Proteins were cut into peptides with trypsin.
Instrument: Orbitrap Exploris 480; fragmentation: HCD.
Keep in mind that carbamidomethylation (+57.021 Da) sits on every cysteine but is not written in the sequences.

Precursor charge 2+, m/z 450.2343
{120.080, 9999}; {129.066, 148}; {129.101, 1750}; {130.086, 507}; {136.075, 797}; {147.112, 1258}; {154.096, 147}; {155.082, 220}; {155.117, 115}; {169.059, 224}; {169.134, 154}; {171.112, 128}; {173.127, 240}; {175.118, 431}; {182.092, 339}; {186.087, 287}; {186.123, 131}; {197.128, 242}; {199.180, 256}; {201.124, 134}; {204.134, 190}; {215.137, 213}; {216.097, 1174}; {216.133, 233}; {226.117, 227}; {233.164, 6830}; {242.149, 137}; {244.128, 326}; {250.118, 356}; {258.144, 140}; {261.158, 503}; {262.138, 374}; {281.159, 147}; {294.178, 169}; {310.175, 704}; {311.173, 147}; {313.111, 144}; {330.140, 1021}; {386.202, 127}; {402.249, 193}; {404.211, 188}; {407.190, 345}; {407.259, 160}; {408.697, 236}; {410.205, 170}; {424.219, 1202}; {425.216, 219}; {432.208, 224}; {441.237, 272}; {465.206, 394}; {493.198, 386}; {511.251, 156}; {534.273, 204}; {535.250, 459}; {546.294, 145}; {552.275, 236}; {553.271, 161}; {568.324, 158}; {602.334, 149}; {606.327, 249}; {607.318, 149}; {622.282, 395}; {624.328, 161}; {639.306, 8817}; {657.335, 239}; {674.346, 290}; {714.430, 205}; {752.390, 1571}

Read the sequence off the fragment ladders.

Precursor: m/z 450.2343; charge: 2+; neutral mass: 898.454 Da.

y-ion series, C-terminus onward, starting at 19.018 (water plus a proton):
y1 147.112: +128.094 = K
y2 310.175: +163.063 = Y
y3 424.219: +114.044 = N
y4 552.275: +128.056 = Q
y5 639.306: +87.031 = S
y6 752.390: +113.084 = L/I
Subtracting the last y ion from MH+: 147.07 = F

The peptide matched here is FISQNYK; its mass is calculated as 898.455 Da. Telling L from I takes more than these masses.

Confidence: confident
Peaks accounted for:
imm F	120.080
y_1-18	129.101
y_1-17	130.086
imm Y	136.075
y_1	147.112
internal-IS-28	173.127
internal-IS	201.124
internal-SQ	216.097
a_2	233.164
b_2	261.158
y_2	310.175
internal-SQN	330.140
y_3-17	407.190
y_3	424.219
internal-SQNY	493.198
y_4-17	535.250
y_4	552.275
y_5-17	622.282
y_5	639.306
y_6	752.390